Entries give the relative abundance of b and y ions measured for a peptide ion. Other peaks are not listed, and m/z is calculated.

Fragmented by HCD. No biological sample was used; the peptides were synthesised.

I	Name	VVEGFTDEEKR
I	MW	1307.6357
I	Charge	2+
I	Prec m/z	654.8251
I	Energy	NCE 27
           m/z    Abundance %     assignment
============================================
       175.119              9             y1
       199.144             60             b2
       303.214             15             y2
       328.187             12             b3
       385.208              7             b4
       389.190              2          y6^2+
       432.257              4             y3
       462.725              4          y7^2+
       491.235             24          y8^2+
       532.277              4             b5
       555.757             94          y9^2+
       561.299             11             y4
       605.291             46         y10^2+
       633.324              2             b6
       676.326             15             y5
       748.351              2             b7
       777.374             40             y6
       877.394              2             b8
       924.442             17             y7
       981.464             58             y8
      1006.436              3             b9
      1110.506            100             y9
      1209.575              4            y10

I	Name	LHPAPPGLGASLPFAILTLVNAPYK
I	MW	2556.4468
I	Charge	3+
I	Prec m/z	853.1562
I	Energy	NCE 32
           m/z    Abundance %     assignment
============================================
       147.113             12             y1
       251.150             77             b2
       310.176             12             y2
       335.687              3          b7^2+
       348.203              3             b3
       392.229             21          b8^2+
       407.229            100             y3
       419.240             27             b4
       420.740             51          b9^2+
       456.259             20         b10^2+
       478.266             39             y4
       499.775             16         b11^2+
       516.293              8             b5
       556.317              7         b12^2+
       592.309             43             y5
       604.843              8         b13^2+
       613.346              3             b6
       670.367             35             b7
       678.377              9         b14^2+
       691.377             62             y6
       713.896             24         b15^2+
       723.921              7         y13^2+
       770.438             11         b16^2+
       783.451             33             b8
       804.461             38             y7
       826.980              3         b17^2+
       840.473             22             b9
       877.504              2         b18^2+
       905.509             84             y8
       911.510             13            b10
       998.542             28            b11
      1018.593             59             y9
      1040.601              9         b21^2+
      1070.114              5         y21^2+
      1111.626             60            b12
      1131.677             26            y10
      1202.714             20            y11
      1349.783              9            y12
      1355.747              2            b14
      1426.784              8            b15
      1446.836             53            y13
      1539.868              3            b16
      1775.010              2            y17

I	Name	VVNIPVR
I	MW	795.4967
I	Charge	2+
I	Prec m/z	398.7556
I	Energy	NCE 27
           m/z    Abundance %     assignment
============================================
       175.119              4             y1
       199.144             16             b2
       313.187             11             b3
       371.240             28             y3
       484.324             10             y4
       598.367            100             y5
       697.436             12             y6

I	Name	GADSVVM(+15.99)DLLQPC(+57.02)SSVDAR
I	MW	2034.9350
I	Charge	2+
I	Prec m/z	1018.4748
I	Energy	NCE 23
           m/z    Abundance %     assignment
============================================
       175.119              3             y1
       246.156              4             y2
       361.183              5             y3
       430.193              3             b5
       460.251              2             y4
       529.262              3             b6
       547.283              3             y5
       634.315              3             y6
       676.297              4             b7
       791.324              3             b8
       794.346              1             y7
       803.882              3         y14^2+
       891.399            100             y8
       904.408             10             b9
      1017.492             20            b10
      1019.457             26             y9
      1132.542             11            y10
      1145.551             42            b11
      1245.626              3            y11
      1360.653              4            y12
      1507.688              3            y13
      1606.756              2            y14

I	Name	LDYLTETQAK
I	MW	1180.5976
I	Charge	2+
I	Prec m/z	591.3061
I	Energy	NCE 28
           m/z    Abundance %     assignment
============================================
       147.113              3             y1
       218.150              4             y2
       229.118             31             b2
       346.208              2             y3
       392.182             41             b3
       447.256             14             y4
       477.251              9          y8^2+
       505.266              4             b4
       576.299             18             y5
       606.313              2             b5
       677.346            100             y6
       790.430             42             y7
       953.494             41             y8
      1068.521             19             y9

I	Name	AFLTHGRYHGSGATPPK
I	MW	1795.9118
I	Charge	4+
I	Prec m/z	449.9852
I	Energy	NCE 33
           m/z    Abundance %     assignment
============================================
       147.113             13             y1
       171.113              6          y3^2+
       219.113             22             b2
       244.166             57             y2
       341.218            100             y3
       442.266              6             y4
       455.565             30         y13^3+
       489.248             26         y14^3+
       526.943             16         y15^3+
       542.278              3          b9^2+
       575.966              7         y16^3+
       614.305             27         b11^2+
       642.815             26         b12^2+
       678.334             11         b13^2+
       682.845             19         y13^2+
       714.378             10             y8
       733.368             15         y14^2+

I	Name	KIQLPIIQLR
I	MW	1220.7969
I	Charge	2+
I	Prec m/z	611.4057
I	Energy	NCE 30
           m/z    Abundance %     assignment
============================================
       175.119              6             y1
       242.186             12             b2
       288.203              2             y2
       370.245             20             b3
       416.262              4             y3
       426.787              1          y7^2+
       483.329             24             b4
       490.816              2          y8^2+
       529.346              4             y4
       547.358              2          y9^2+
       642.430              3             y5
       693.466              1             b6
       739.482            100             y6
       806.550              1             b7
       852.567             24             y7
       980.625             42             y8
      1093.709             15             y9

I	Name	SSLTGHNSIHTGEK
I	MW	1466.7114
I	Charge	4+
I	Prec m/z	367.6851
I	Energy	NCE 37
           m/z    Abundance %     assignment
============================================
       147.113             67             y1
       167.092             46          y3^2+
       175.071             32             b2
       276.155             16             y2
       286.145             11          y5^2+
       333.177             52             y3
       349.167              2          b7^2+
       360.512              2         y10^3+
       398.195              2         b12^3+
       434.225            100             y4
       511.754             11          y9^2+
       540.265              6         y10^2+
       571.283             49             y5
       583.283              6             b6
       590.789              2         y11^2+
       684.367             11             y6
       697.326              3             b7
       771.400             20             y7
       885.442             28             y8

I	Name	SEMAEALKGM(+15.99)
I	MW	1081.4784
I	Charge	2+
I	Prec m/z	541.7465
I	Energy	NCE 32
           m/z    Abundance %     assignment
============================================
       166.053              9             y1
       217.082            100             b2
       223.075              8             y2
       348.122             26             b3
       351.170             45             y3
       419.159              6             b4
       433.709              2          y8^2+
       464.254             27             y4
       535.291             44             y5
       548.202              2             b5
       619.239              2             b6
       664.333             45             y6
       735.371             52             y7
       866.411             22             y8

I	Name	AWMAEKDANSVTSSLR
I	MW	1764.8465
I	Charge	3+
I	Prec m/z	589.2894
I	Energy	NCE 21
           m/z    Abundance %     assignment
============================================
       258.124             46             b2
       282.161              4          y5^2+
       331.695              1          y6^2+
       375.235              4             y3
       389.164              6             b3
       460.201              3             b4
       462.267             12             y4
       509.227              4          b9^2+
       552.743             11         b10^2+
       563.315             63             y5
       589.312             86         y11^2+
       602.277              3         b11^2+
       652.801              4         b12^2+
       653.833              8         y12^2+
       662.383              9             y6
       689.352             40         y13^2+
       749.415              6             y7
       754.872            100         y14^2+
       903.403              3             b8
      1017.446              3             b9
      1104.478              8            b10

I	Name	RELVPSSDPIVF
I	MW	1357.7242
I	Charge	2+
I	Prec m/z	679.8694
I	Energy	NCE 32
           m/z    Abundance %     assignment
============================================
       166.086             12             y1
       265.155             22             y2
       341.698              2          b6^2+
       399.235              3             b3
       442.727              7          b8^2+
       475.292              5             y4
       491.254             45          b9^2+
       498.303             45             b4
       547.796              3         b10^2+
       682.388              3             b6
       769.420              6             b7
       861.435              3             y8
       884.447            100             b8
       981.500              7             b9
      1094.584             43            b10
      1193.652              2            b11

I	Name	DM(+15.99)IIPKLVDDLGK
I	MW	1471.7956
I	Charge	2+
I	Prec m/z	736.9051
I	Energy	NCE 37
           m/z    Abundance %     assignment
============================================
       147.113              7             y1
       204.134             19             y2
       263.070            100             b2
       317.218             11             y3
       376.154             33             b3
       432.245              7             y4
       444.263              1          y8^2+
       489.238              1             b4
       492.790              5          y9^2+
       547.272             10             y5
       646.341              9             y6
       759.425             11             y7
       887.520              4             y8
       984.572             37             y9
      1097.656              4            y10